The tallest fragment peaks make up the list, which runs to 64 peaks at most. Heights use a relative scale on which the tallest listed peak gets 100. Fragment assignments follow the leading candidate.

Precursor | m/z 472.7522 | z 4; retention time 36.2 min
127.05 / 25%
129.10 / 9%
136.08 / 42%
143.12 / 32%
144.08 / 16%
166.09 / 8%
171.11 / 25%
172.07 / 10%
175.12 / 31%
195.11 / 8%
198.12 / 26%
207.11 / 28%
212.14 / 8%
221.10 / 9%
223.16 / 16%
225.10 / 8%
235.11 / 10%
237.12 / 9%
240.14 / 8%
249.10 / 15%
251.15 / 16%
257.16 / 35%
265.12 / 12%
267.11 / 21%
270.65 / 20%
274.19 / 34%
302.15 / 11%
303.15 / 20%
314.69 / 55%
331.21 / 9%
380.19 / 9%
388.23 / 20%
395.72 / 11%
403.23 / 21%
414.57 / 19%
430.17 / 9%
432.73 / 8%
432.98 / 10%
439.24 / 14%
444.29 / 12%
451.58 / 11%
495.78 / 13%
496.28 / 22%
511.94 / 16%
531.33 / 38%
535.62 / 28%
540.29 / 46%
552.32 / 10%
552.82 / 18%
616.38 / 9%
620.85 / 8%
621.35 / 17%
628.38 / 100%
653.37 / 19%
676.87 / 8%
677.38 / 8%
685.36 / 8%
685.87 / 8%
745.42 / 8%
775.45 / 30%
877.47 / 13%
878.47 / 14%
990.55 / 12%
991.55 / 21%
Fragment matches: y1 at 175.12, y2 at 274.19, y3 at 403.23, y4 at 540.29, y4^2+ at 270.65, y5 at 653.37, y6^2+ at 395.72, y7 at 877.47, y7^2+ at 439.24, y8 at 990.55, y8^2+ at 495.78, y9^2+ at 552.32, y10^2+ at 620.85, b1 at 172.07, a1 at 144.08, a2 at 257.16, int EHI at 380.19, int YEH at 430.17, imm(Y) at 136.08, y7 13C at 878.47
Proposed sequence: [Carbamidomethyl]-NIAYEHILSHLHEVR
Chance of being right: 85%
Other candidates: none of these - 15%
Precursor error: +2.4 ppm
Backbone bonds with an ion: 11 of 14
Precursor neutral mass: 1886.980 Da
Order not fixed by the main ion series: I2-E5

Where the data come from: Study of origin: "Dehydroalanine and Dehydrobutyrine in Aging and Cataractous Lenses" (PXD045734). Source species: Homo sapiens. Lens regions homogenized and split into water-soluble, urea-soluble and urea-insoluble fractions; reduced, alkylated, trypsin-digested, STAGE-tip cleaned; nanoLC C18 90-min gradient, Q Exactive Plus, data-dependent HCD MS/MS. Digestion protease: trypsin. Fragment ions were generated by HCD.